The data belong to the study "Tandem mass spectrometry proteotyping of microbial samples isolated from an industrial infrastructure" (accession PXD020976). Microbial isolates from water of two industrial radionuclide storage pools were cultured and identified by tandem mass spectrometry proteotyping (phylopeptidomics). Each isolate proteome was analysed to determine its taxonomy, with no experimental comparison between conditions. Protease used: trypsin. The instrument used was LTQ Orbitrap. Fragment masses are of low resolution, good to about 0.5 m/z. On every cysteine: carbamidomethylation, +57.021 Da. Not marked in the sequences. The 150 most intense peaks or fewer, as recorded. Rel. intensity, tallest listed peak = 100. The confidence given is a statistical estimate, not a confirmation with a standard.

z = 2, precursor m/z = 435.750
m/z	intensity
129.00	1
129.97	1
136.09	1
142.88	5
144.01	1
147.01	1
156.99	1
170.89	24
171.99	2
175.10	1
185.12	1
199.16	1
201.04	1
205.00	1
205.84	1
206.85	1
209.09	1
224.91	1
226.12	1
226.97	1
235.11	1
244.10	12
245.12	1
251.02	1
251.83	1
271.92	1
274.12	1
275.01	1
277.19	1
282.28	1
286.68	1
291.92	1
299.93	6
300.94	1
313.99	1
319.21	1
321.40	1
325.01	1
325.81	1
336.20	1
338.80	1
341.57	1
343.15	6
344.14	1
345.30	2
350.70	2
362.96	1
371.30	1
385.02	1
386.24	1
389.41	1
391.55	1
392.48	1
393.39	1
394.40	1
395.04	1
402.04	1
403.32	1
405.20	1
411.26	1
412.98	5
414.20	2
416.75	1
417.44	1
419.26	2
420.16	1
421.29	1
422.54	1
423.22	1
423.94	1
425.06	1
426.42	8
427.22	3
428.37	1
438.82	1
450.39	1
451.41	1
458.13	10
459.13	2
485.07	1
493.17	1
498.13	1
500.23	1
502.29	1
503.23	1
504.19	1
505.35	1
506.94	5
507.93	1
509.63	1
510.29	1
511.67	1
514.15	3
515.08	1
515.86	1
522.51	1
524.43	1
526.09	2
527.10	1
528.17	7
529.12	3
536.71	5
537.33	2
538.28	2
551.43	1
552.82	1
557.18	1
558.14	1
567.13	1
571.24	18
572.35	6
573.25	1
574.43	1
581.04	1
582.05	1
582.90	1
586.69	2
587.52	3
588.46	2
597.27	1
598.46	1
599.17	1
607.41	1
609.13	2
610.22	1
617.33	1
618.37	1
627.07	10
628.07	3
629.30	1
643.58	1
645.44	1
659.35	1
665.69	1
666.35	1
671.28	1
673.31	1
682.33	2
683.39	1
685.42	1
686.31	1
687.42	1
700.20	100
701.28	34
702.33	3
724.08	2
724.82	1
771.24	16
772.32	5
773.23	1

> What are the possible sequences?
VAELDVPK
Probability: 0.99
Could also be: none found

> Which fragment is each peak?
y2	244.10
y3	343.15
y4	458.13
y5	571.24
y6	700.20
y7	771.24
b2	170.89
b3	299.93
b4	412.98
b5	528.17
b6	627.07
b7	724.08
a2	142.88
p-18^2	426.42
y4 M+1	459.13
b5 M+1	529.12
y5 M+1	572.35
b6 M+1	628.07
y6 M+1	701.28
y7 M+1	772.32

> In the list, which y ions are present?
y2, y3, y4, y5, y6 and y7.

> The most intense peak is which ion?
m/z 700.20 is assigned as y6, that is, the last 6 residues (ELDVPK), charge 1+.

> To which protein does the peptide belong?
Trigger factor (tig, A0A7X2HME6, Ralstonia pickettii), residues 307 to 314.

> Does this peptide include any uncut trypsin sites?
The peptide contains none.